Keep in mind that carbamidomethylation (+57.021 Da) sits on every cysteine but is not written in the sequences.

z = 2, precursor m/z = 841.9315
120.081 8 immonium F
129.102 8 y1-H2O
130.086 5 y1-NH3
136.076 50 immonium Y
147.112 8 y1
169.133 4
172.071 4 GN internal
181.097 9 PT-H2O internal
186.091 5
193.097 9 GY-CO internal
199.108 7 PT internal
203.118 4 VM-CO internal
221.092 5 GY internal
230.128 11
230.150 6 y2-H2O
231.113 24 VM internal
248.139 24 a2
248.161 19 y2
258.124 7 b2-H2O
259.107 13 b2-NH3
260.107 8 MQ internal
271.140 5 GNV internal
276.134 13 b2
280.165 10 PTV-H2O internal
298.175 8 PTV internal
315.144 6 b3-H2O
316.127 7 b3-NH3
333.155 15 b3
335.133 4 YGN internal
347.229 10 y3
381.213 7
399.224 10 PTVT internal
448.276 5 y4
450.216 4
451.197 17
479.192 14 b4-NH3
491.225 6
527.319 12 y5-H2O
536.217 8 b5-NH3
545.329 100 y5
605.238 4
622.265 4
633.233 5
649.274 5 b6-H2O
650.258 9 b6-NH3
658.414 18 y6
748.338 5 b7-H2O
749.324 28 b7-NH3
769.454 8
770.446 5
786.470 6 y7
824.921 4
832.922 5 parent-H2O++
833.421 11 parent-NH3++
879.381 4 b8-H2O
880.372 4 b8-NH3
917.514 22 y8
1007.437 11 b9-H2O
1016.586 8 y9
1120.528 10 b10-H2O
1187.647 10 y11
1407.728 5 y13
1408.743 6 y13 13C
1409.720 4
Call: QFGYGNVMQIPTVTK (secure)
Modified residues: none | Chemical formula: C76H119N19O22S | Bonds covered: 12 of 14 | Protein: Large ribosomal subunit protein uL5 (rplE, P9WH83) | Protein's organism: Mycobacterium tuberculosis | Neutral mass: 1681.848 Da

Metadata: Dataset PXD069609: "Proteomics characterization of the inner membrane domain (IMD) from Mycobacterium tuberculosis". The sample analysed here came from Mycobacterium tuberculosis TBR27. Recorded for this sample: material: inner membrane domain fraction; medium: Middlebrook 7H9 with OADC. Proteins were cut into peptides with trypsin. The mass spectrometer was Q Exactive.